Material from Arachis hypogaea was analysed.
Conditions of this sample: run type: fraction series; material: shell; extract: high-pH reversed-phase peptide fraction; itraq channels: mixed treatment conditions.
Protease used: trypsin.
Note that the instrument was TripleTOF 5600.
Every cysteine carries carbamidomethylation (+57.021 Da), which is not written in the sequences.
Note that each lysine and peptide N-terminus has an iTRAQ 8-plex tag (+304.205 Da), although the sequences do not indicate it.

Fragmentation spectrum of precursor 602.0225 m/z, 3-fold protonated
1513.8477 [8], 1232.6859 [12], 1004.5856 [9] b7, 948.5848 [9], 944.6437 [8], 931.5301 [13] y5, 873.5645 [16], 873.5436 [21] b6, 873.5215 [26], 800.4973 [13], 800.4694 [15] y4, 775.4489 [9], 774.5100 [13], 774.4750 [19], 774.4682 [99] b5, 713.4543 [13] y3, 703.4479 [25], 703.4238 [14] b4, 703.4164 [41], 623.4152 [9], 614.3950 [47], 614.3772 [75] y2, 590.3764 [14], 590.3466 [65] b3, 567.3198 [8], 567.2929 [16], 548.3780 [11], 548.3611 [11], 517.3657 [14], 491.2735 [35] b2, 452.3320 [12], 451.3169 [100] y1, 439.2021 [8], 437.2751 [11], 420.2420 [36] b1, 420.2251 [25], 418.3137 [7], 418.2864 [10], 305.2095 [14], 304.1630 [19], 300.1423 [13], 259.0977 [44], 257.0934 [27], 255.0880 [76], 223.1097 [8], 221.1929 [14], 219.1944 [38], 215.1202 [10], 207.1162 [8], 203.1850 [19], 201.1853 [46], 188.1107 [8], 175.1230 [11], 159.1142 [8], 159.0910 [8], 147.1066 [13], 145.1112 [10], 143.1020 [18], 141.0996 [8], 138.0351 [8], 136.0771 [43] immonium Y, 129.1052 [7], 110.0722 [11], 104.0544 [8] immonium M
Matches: {"N(+0.98)AVLAVMSVYK": 0.99}
Calculated mass: 1803.0426 Da
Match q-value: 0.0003